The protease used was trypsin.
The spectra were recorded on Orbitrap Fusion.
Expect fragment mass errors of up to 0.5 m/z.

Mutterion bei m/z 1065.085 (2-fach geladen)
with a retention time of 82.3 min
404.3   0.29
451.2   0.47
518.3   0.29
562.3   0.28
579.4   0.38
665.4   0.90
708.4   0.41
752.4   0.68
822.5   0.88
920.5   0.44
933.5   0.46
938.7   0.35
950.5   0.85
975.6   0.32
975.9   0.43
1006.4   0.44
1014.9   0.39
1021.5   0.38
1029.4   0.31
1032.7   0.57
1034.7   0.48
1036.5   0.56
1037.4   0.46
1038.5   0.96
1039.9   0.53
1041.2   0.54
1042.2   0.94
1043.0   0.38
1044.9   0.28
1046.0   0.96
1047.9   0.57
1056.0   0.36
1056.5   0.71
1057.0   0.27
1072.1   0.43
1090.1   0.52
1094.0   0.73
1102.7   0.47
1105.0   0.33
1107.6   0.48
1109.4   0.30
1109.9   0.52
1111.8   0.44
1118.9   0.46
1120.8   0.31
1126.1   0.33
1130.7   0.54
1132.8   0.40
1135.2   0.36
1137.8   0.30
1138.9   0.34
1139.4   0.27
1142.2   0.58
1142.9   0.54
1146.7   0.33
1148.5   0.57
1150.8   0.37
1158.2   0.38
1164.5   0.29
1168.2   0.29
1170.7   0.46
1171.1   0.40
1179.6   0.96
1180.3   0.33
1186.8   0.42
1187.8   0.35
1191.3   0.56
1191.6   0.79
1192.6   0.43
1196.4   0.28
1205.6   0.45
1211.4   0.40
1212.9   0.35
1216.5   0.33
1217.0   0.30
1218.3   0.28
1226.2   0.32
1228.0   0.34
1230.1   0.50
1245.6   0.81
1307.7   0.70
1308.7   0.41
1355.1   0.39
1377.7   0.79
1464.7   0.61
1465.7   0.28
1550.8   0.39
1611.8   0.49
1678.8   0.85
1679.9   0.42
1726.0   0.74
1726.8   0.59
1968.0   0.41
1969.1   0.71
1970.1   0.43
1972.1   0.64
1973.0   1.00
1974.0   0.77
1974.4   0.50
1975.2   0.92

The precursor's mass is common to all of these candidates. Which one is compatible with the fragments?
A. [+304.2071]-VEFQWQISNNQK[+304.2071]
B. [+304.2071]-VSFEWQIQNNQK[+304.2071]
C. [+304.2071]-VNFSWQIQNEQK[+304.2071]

It's C: [+304.2071]-VNFSWQIQNEQK[+304.2071]. b and y ions matched in the spectrum: 7 for A, 6 for B and 19 for C.

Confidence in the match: confident, 99%
Fragment annotation: 404.3: b(1), 451.2: y(1), 518.3: b(2), 562.3: y(2)-17, 579.4: y(2), 665.4: b(3), 708.4: y(3), 752.4: b(4), 822.5: y(4), 920.5: b(5)-18, 950.5: y(5), 1056.0: precursor-18(2+), 1179.6: b(7), 1191.6: y(7), 1192.6: y(7) 13C, 1307.7: b(8), 1308.7: b(8) 13C, 1377.7: y(8), 1464.7: y(9), 1465.7: y(9) 13C, 1550.8: b(10), 1611.8: y(10), 1678.8: b(11), 1679.9: b(11) 13C, 1726.0: y(11), 1726.8: y(11) 13C